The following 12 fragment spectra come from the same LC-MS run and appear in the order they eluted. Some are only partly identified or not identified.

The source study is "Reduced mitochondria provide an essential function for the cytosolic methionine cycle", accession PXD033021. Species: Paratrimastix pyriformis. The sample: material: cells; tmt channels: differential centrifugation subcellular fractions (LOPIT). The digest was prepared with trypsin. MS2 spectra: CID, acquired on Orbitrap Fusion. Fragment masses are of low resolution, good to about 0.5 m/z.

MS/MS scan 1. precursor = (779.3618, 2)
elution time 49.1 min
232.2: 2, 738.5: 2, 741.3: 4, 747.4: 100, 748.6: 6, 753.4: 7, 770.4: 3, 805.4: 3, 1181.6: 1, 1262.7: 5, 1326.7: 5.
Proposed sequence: [TMT6plex]-M[Oxidation]AQGGDFTTGDGR
Posterior probability: 0.90
Close rivals: none close
Precursor error: -0.1 ppm
Intensity explained: 15%
Neutral mass: 1556.709 Da
Cleavage: one end was not made by the enzyme
Labelled peaks: 232.2 is y2, 753.4 is y7, 1181.6 is y12, 805.4 is b6, 1326.7 is b11, 770.4 is p-H2O++

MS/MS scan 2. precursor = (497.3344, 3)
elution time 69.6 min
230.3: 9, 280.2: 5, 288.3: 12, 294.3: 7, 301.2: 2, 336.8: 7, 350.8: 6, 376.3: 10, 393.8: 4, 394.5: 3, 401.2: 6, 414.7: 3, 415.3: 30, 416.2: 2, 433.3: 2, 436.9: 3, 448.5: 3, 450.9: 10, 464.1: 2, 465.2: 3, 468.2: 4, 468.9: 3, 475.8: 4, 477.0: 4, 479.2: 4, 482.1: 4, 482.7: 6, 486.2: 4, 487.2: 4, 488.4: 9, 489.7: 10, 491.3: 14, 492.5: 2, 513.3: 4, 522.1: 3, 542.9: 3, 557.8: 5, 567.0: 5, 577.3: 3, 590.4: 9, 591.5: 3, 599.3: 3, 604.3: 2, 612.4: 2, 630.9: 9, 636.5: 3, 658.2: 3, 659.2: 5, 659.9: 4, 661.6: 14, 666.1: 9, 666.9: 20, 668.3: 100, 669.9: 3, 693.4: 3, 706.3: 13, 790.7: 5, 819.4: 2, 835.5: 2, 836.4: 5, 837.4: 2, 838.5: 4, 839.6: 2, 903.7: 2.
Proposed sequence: [TMT6plex]-K[TMT6plex]IQ[Deamidated]ATLK[TMT6plex]
Posterior probability: 0.98
Close rivals: none close
Precursor error: -2.3 ppm
Intensity explained: 20%
Neutral mass: 1488.981 Da
Labelled peaks: 376.3 is y1, 489.7 is y2, 590.4 is y3, 661.6 is y4, 790.7 is y5, 903.7 is y6, 415.3 is b3++, 450.9 is b4++, 591.5 is y3 M+1

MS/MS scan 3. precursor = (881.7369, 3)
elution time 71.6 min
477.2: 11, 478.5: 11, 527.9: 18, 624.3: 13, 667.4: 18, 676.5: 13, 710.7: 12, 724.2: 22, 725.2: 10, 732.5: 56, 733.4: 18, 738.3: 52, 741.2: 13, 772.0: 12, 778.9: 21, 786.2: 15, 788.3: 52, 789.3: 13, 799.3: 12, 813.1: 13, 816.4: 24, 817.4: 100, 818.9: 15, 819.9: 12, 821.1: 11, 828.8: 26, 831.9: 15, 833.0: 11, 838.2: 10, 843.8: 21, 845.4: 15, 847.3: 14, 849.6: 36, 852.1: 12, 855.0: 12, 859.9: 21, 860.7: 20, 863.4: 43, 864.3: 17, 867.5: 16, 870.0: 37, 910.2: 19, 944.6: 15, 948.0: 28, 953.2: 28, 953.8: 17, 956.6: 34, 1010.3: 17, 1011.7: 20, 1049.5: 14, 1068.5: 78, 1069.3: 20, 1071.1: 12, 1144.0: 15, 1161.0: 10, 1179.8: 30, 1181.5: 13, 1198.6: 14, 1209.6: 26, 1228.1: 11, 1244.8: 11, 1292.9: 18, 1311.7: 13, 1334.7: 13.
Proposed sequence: [TMT6plex]-Q[Deamidated]C[Carbamidomethyl]VDC[Carbamidomethyl]GVC[Carbamidomethyl]THQGTGDNFTK[TMT6plex]
Posterior probability: 0.85
Close rivals: none close
Precursor error: -1.5 ppm
Intensity explained: 24%
Neutral mass: 2642.189 Da
Labelled peaks: 477.2 is y2, 624.3 is y3, 738.3 is y4, 1011.7 is y7, 1068.5 is y8, 667.4 is y10++, 1049.5 is b7, 1209.6 is b8, 724.2 is b10++, 788.3 is b11++, 953.8 is b15++

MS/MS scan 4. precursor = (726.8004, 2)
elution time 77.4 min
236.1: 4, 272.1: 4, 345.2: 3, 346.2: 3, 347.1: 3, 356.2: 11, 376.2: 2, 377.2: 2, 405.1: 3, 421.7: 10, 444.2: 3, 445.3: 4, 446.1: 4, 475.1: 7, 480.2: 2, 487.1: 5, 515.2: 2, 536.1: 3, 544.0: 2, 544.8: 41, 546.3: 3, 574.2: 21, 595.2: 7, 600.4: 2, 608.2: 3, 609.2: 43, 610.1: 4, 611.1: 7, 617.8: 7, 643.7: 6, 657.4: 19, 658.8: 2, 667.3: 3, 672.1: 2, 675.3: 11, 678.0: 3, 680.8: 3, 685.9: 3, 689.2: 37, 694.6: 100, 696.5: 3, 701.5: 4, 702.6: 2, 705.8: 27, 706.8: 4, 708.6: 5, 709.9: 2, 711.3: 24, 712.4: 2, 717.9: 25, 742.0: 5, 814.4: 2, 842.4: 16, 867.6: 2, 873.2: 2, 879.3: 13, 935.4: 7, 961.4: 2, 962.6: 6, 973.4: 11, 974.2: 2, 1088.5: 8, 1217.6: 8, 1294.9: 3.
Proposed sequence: [TMT6plex]-NMVHMMDEC[Carbamidomethyl]G
Posterior probability: 0.99
Close rivals: none close
Precursor error: -0.4 ppm
Intensity explained: 49%
Neutral mass: 1451.586 Da
Cleavage: one end was not made by the enzyme
Labelled peaks: 236.1 is y2, 480.2 is y4, 611.1 is y5, 879.3 is y7, 475.1 is b2, 574.2 is b3, 711.3 is b4, 842.4 is b5, 421.7 is b5++, 973.4 is b6, 1088.5 is b7, 544.8 is b7++, 1217.6 is b8, 609.2 is b8++, 689.2 is b9++, 347.1 is y3-H2O, 546.3 is a3, 814.4 is a5, 717.9 is p-H2O++, 712.4 is b4 M+1

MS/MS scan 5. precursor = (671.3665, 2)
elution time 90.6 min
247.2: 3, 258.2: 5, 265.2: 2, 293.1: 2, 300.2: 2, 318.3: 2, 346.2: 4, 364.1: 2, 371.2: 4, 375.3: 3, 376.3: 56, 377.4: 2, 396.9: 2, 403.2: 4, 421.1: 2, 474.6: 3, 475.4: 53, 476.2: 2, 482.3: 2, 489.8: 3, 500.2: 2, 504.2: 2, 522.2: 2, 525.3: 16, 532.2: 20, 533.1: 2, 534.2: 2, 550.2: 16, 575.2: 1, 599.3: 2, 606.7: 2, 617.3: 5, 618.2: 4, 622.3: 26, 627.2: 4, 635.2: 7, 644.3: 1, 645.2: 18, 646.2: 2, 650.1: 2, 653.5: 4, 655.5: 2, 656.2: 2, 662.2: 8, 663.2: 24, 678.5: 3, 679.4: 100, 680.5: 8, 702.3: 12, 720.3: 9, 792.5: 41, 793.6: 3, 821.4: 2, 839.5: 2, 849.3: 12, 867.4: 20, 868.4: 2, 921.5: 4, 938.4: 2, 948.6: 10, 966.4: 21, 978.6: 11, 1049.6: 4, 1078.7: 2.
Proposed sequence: EYAGEIGFVK[TMT6plex]
Posterior probability: 0.99
Close rivals: none close
Precursor error: +0.4 ppm
Intensity explained: 87%
Neutral mass: 1340.718 Da
Labelled peaks: 376.3 is y1, 475.4 is y2, 622.3 is y3, 679.4 is y4, 792.5 is y5, 921.5 is y6, 978.6 is y7, 489.8 is y7++, 1049.6 is y8, 525.3 is y8++, 293.1 is b2, 364.1 is b3, 550.2 is b5, 663.2 is b6, 720.3 is b7, 867.4 is b8, 966.4 is b9, 346.2 is b3-H2O, 403.2 is b4-H2O, 532.2 is b5-H2O, 645.2 is b6-H2O, 702.3 is b7-H2O, 849.3 is b8-H2O, 265.2 is a2, 522.2 is a5, 635.2 is a6, 662.2 is p-H2O++, 377.4 is y1 M+1, 476.2 is y2 M+1, 533.1 is b5-H2O M+1, 646.2 is b6-H2O M+1, 680.5 is y4 M+1, 793.6 is y5 M+1, 868.4 is b8 M+1

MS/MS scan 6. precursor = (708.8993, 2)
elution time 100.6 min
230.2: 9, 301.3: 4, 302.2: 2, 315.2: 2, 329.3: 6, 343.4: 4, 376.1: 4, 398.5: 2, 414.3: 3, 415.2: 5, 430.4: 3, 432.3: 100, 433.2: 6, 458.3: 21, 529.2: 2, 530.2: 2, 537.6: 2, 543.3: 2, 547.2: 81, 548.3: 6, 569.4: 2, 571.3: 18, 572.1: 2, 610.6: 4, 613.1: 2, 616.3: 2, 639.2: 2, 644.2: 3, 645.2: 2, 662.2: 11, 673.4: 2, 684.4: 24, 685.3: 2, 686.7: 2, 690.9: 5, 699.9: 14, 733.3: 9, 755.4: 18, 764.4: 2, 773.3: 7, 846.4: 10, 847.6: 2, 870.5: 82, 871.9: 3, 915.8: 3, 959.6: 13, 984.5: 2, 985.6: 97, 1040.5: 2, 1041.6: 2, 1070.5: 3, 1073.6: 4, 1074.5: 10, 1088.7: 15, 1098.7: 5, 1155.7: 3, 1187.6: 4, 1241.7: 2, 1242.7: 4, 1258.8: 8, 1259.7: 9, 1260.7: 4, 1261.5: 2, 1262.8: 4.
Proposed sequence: [TMT6plex]-VEIIAN[Deamidated]DLGSR
Posterior probability: 0.99
Close rivals: none close
Precursor error: +1.2 ppm
Intensity explained: 82%
Neutral mass: 1415.784 Da
Labelled peaks: 432.3 is y4, 547.2 is y5, 662.2 is y6, 733.3 is y7, 846.4 is y8, 959.6 is y9, 1088.7 is y10, 329.3 is b1, 458.3 is b2, 571.3 is b3, 684.4 is b4, 755.4 is b5, 870.5 is b6, 985.6 is b7, 1098.7 is b8, 1155.7 is b9, 1242.7 is b10, 414.3 is y4-H2O, 530.2 is y5-NH3, 644.2 is y6-H2O, 301.3 is a1, 430.4 is a2, 543.3 is a3, 699.9 is p-H2O++, 433.2 is y4 M+1, 548.3 is y5 M+1, 572.1 is b3 M+1, 685.3 is b4 M+1, 847.6 is y8 M+1

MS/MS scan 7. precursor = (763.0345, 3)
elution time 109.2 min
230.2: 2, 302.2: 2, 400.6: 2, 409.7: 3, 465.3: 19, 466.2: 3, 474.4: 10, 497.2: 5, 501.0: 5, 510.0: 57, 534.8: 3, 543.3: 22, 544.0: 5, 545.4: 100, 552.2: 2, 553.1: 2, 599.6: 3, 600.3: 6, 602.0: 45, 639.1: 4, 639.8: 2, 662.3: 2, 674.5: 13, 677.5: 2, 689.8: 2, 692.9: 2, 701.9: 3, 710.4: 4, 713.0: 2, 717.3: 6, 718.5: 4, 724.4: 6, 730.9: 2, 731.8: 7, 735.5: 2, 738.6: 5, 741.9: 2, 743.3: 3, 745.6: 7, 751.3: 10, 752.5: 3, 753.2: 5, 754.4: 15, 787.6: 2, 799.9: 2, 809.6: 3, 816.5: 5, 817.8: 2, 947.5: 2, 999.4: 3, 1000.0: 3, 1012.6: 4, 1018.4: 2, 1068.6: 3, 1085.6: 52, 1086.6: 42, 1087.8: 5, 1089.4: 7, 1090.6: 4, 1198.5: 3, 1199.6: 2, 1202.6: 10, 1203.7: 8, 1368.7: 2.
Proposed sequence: [TMT6plex]-QC[Carbamidomethyl]QATEAALPDSFSFETR
Posterior probability: 0.90
Close rivals: none close
Precursor error: +1.2 ppm
Intensity explained: 70%
Neutral mass: 2286.082 Da
Cleavage: one end was not made by the enzyme
Labelled peaks: 552.2 is y4, 1085.6 is y9, 543.3 is y9++, 1198.5 is y10, 735.5 is y13++, 717.3 is b4, 947.5 is b6, 474.4 is b6++, 1018.4 is b7, 510.0 is b7++, 1089.4 is b8, 545.4 is b8++, 1202.6 is b9, 602.0 is b9++, 751.3 is b12++, 465.3 is b6-H2O++, 1086.6 is y9 M+1, 1090.6 is b8 M+1, 1203.7 is b9 M+1

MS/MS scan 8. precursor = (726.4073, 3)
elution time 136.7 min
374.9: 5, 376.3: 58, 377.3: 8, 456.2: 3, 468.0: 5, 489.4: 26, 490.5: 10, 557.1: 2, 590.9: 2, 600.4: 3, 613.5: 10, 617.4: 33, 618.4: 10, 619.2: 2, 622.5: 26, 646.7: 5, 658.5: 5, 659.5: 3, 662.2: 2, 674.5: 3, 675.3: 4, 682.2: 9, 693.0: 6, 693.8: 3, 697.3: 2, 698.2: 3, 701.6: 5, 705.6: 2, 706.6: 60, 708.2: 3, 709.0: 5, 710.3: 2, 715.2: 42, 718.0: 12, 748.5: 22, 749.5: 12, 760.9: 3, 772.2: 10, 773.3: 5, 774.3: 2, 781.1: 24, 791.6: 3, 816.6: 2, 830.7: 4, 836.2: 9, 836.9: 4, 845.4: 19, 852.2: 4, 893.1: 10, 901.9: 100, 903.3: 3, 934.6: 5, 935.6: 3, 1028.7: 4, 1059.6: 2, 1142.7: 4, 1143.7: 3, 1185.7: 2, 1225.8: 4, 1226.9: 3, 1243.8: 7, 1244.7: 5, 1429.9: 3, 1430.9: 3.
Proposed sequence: [TMT6plex]-LLTTN[Deamidated]GPTNTWMQIK[TMT6plex]
Posterior probability: 0.95
Close rivals: none close
Precursor error: +1.5 ppm
Intensity explained: 81%
Neutral mass: 2176.200 Da
Labelled peaks: 376.3 is y1, 489.4 is y2, 617.4 is y3, 748.5 is y4, 374.9 is y4++, 934.6 is y5, 468.0 is y5++, 674.5 is y9++, 456.2 is b2, 658.5 is b4, 830.7 is b6, 1028.7 is b8, 1142.7 is b9, 1243.8 is b10, 622.5 is b10++, 1429.9 is b11, 715.2 is b11++, 781.1 is b12++, 845.4 is b13++, 901.9 is b14++, 600.4 is y3-NH3, 613.5 is b10-H2O++, 706.6 is b11-H2O++, 772.2 is b12-H2O++, 836.2 is b13-H2O++, 377.3 is y1 M+1, 490.5 is y2 M+1, 618.4 is y3 M+1, 749.5 is y4 M+1, 935.6 is y5 M+1, 1143.7 is b9 M+1, 1244.7 is b10 M+1

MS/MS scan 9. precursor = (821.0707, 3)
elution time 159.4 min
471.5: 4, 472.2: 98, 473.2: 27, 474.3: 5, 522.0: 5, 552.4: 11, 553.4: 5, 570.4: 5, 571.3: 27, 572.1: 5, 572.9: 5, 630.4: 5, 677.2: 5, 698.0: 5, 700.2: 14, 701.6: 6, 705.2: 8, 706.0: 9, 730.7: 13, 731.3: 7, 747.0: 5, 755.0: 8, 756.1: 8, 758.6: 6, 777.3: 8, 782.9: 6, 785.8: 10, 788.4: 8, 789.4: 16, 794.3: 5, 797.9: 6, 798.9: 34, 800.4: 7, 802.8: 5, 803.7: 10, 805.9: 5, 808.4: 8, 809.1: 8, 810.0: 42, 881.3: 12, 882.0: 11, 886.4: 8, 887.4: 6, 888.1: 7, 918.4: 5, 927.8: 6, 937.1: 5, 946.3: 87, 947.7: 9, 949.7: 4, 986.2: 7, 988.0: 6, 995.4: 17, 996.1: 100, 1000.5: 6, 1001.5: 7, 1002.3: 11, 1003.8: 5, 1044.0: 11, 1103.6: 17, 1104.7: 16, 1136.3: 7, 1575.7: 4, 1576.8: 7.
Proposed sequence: [TMT6plex]-MAC[Carbamidomethyl]LLEGVDELDWEVPAQ[Deamidated]R
Posterior probability: 0.85
Close rivals: none close
Precursor error: +1.4 ppm
Intensity explained: 45%
Neutral mass: 2460.190 Da
Labelled peaks: 472.2 is y4, 571.3 is y5, 700.2 is y6, 886.4 is y7, 1001.5 is y8, 705.2 is b4, 947.7 is b6, 1103.6 is b8, 552.4 is b8++, 730.7 is b11++, 1575.7 is b12, 788.4 is b12++, 881.3 is b13++, 946.3 is b14++, 995.4 is b15++, 1044.0 is b16++, 800.4 is b5-H2O, 473.2 is y4 M+1

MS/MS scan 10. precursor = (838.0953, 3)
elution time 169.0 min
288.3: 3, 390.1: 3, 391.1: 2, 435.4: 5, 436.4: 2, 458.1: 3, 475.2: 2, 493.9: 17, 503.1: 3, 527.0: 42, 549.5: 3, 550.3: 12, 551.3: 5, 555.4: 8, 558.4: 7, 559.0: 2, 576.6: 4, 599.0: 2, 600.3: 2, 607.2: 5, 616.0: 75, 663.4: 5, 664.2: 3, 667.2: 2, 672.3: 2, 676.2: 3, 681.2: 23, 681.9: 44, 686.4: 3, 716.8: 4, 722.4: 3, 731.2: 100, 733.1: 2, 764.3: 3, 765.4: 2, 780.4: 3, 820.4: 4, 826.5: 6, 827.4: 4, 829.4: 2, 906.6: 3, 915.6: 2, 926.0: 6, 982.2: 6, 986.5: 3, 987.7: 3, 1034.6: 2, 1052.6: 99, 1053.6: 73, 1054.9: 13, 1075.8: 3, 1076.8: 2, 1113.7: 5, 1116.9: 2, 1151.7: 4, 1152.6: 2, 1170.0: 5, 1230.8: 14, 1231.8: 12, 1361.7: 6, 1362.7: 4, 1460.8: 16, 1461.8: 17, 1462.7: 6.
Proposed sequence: [TMT6plex]-VLIMDNAEDMVPEYLN[Deamidated]FIR
Posterior probability: 0.95
Close rivals: none close
Precursor error: +1.9 ppm
Intensity explained: 78%
Neutral mass: 2511.264 Da
Labelled peaks: 288.3 is y2, 435.4 is y3, 550.3 is y4, 663.4 is y5, 826.5 is y6, 1052.6 is y8, 527.0 is y8++, 1151.7 is y9, 576.6 is y9++, 555.4 is b3, 686.4 is b4, 915.6 is b6, 986.5 is b7, 493.9 is b7++, 1230.8 is b9, 616.0 is b9++, 1361.7 is b10, 681.2 is b10++, 1460.8 is b11, 731.2 is b11++, 982.2 is b15++, 551.3 is y4 M+1, 827.4 is y6 M+1, 1053.6 is y8 M+1, 1152.6 is y9 M+1, 1231.8 is b9 M+1, 1362.7 is b10 M+1, 1461.8 is b11 M+1

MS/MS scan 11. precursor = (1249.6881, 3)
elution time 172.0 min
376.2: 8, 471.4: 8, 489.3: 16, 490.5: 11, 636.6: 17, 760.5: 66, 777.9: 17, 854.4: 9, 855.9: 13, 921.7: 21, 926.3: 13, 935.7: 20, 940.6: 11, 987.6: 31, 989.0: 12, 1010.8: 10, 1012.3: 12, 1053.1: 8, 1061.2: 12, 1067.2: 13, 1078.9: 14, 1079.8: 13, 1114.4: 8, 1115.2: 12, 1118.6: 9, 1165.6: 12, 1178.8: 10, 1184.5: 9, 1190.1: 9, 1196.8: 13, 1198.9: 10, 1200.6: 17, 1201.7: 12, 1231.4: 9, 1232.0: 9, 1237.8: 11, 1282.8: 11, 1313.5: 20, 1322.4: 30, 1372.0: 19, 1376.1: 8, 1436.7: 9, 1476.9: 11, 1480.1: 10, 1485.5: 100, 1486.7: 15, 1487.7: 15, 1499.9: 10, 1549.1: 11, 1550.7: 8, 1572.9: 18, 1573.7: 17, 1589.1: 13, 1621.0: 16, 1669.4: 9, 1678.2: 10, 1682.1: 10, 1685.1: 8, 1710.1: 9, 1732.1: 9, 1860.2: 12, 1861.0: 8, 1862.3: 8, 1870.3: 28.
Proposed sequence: [TMT6plex]-LQPSTAILM[Oxidation]DTTAGTEC[Carbamidomethyl]PIATQLVQVGDVLK[TMT6plex] as its M+2 isotope
Posterior probability: 0.90
Close rivals: none close
Intensity explained: 27%
Neutral mass: 3746.042 Da (M+2 peak)
Labelled peaks: 376.2 is y1, 489.3 is y2, 760.5 is y5, 987.6 is y7, 1499.9 is y12, 1710.1 is y14, 1870.3 is y15, 935.7 is y15++, 1165.6 is y20++, 471.4 is b2, 940.6 is b7, 1200.6 is b9, 1067.2 is b18++, 1201.7 is b9 M+1

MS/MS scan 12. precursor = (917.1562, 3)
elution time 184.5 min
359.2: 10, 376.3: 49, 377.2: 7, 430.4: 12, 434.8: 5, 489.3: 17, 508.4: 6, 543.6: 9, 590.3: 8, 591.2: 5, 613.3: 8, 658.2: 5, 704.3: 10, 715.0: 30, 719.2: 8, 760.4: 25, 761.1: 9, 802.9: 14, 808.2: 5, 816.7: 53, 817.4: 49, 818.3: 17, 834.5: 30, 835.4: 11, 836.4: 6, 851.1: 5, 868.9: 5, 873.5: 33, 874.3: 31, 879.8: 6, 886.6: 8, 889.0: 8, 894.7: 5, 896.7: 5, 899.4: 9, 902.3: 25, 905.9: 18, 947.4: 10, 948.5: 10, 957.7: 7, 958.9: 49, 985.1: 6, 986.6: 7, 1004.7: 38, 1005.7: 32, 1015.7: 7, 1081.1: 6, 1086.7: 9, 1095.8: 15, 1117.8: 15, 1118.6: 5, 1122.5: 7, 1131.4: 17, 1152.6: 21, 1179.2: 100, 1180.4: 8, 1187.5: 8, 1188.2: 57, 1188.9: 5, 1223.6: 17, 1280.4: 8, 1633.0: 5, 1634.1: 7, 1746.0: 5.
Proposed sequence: [TMT6plex]-NALN[Deamidated]AATEAC[Carbamidomethyl]C[Carbamidomethyl]LILGIDETIK[TMT6plex]
Posterior probability: 0.45
Close rivals: [TMT6plex]-N[Deamidated]ALNAATEAC[Carbamidomethyl]C[Carbamidomethyl]LILGIDETIK[TMT6plex] (0.45)
Neutral mass: 2748.447 Da
Labelled peaks (best match): 376.3 is y1, 489.3 is y2, 834.5 is y5, 1004.7 is y7, 1117.8 is y8, 886.6 is b7, 1015.7 is b8, 508.4 is b8++, 1086.7 is b9, 704.3 is b11++, 760.4 is b12++, 1633.0 is b13, 816.7 is b13++, 1746.0 is b14, 873.5 is b14++, 902.3 is b15++, 958.9 is b16++, 1131.4 is b19++, 1187.5 is b20++, 359.2 is y1-NH3, 986.6 is y7-H2O, 377.2 is y1 M+1, 835.4 is y5 M+1, 1118.6 is y8 M+1